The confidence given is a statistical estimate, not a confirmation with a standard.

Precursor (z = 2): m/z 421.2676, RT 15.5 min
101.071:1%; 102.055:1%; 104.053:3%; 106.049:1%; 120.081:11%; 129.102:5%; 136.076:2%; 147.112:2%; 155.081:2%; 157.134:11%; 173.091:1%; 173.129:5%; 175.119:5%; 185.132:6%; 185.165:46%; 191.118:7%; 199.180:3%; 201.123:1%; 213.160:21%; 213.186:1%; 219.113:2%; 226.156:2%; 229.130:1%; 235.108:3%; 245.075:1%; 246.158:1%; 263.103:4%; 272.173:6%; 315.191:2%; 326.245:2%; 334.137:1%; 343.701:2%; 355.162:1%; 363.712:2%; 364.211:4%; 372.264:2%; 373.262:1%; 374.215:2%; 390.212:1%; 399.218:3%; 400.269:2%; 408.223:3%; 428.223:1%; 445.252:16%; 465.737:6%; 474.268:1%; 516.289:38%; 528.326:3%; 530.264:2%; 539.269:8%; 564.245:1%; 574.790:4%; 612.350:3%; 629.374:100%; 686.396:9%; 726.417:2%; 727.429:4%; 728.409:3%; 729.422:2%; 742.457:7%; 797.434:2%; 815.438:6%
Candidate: VILAAQAR [0.99]
Modified residues: none; Molecular formula: C37H68N12O10; Theoretical neutral mass: 840.5181 Da; Error: +3.0 ppm; Bonds covered: 7 of 7; Taxon: Cellulophaga lytica; Order not shown by the fragments: none
Peak annotations:
* 629.374 = y(6)
* 185.165 = a(2)
* 516.289 = y(5)
* 213.160 = b(2)
* 445.252 = y(4)
* 742.457 = y(7)
* 175.119 = y(1)
* 612.350 = y(6)-NH3
* 326.245 = b(3)
* 374.215 = y(3)
* 315.191 = y(6)++
* 246.158 = y(2)
* 101.071 = Q immonium
* 428.223 = y(4)-NH3
* 229.130 = y(2)-NH3
Likely co-fragmented peptide: LAFDEGTQKPR, 3+, precursor 421.22. Ions: y(2) 272.173, y(3) 400.269, y(4) 528.326, y(6) 686.396, y(7) 815.438

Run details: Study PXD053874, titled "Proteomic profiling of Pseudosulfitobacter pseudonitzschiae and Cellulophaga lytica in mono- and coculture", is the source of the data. The study's record names Cellulophaga lytica and Pseudosulfitobacter pseudonitzschiae. The study examines how coculture on agar affects the proteomes of the marine bacteria Pseudosulfitobacter pseudonitzschiae SW and Cellulophaga lytica PlyA2, which interact through microbial hitchhiking. Monocultures of each strain and cocultures were grown on rich marine agar, with four biological replicate plates per condition, and analysed by label-free shotgun proteomics. Recorded for this sample: material: cells from agar colonies; medium: RMAR agar (1.2% agar). Digestion of the proteins employed trypsin. Fragmentation by HCD; spectra measured on Orbitrap Exploris 480.